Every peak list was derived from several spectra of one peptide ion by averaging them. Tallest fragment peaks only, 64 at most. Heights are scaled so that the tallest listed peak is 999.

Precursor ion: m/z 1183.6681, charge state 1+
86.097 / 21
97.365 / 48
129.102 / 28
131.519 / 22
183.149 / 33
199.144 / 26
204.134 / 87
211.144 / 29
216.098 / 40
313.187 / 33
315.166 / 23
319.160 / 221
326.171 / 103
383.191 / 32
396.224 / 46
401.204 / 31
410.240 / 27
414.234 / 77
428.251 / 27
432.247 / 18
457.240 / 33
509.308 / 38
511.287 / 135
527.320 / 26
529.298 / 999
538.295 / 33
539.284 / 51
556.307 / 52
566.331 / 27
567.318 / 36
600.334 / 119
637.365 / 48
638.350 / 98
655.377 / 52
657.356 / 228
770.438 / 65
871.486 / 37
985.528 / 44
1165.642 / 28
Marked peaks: 204.134 y2 +GK, 319.160 y3 +D, 432.247 y4 +I, 529.298 y5 +P, 600.334 y6 +A, 657.356 y7 +G, 770.438 y8 +L, 871.486 y9 +T, 985.528 y10 +N, 199.144 b2 +VV, 313.187 b3 +N, 414.234 b4 +T, 527.320 b5 +L, 655.377 b7 +GA, 129.102 y1-H2O, 566.331 b6-H2O, 567.318 b6-NH3, 637.365 b7-H2O, 638.350 b7-NH3, 183.149 internal-PI-CO, 211.144 internal-PI, 216.098 internal-NT, 315.166 internal-VNT, 326.171 internal-PID, 383.191 internal-PIDG, 428.251 internal-VNTL, 86.097 immonium L/I
Candidate: VVNTLGAPIDGK
Confidence in the match: almost certain
Competing matches: -
Elemental formula: C52H90N14O17 | Theoretical neutral mass: 1182.6608 Da | Cleavages seen: 9 of 11 | Protein match: ATP synthase subunit alpha (atpA, P0ABB0)

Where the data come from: The sample derives from Escherichia coli. Acquired with HCD fragmentation.